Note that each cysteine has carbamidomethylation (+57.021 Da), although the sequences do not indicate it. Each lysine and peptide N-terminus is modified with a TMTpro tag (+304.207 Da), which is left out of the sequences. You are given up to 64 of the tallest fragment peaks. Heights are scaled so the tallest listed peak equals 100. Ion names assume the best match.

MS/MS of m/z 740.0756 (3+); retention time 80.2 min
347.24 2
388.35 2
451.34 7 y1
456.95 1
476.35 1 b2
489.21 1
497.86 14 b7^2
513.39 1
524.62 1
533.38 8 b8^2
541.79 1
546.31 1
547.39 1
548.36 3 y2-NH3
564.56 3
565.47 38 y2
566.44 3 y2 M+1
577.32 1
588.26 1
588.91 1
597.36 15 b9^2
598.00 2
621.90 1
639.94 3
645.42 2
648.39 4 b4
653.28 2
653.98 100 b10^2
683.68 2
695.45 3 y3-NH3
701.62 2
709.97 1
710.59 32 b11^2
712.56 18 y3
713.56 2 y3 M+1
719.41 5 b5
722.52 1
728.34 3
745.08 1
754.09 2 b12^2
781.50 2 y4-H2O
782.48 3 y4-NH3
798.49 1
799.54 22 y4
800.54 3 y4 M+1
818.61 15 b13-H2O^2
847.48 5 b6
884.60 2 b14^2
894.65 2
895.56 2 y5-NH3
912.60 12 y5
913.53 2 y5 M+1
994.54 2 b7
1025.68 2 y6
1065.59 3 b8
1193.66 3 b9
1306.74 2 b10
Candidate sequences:
1. GNTAAQM[Oxidation]AQILSFNK (99%)
Elemental formula: C84[13C]14H162N22[15N]4O29S
Theoretical neutral mass: 2217.2073 Da
Mass error: -1.0 ppm
Share of listed intensity explained: 89%
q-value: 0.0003
Source protein: Serpin B6 (SERPINB6, P35237)
Position in protein: 47-61
Organism: Homo sapiens
Order not shown by the fragments: G1-N2, T3-A4

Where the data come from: The sample was obtained from Homo sapiens. Experimental condition: strain: HEK293T; material: cell lysate, soluble fraction after heating; treatment: thermal gradient 42-62 °C (PISA); fraction: 3. Cleavage enzyme: trypsin. Instrument: Orbitrap Eclipse, CID. The fragment scans are low resolution (about ±0.5 m/z).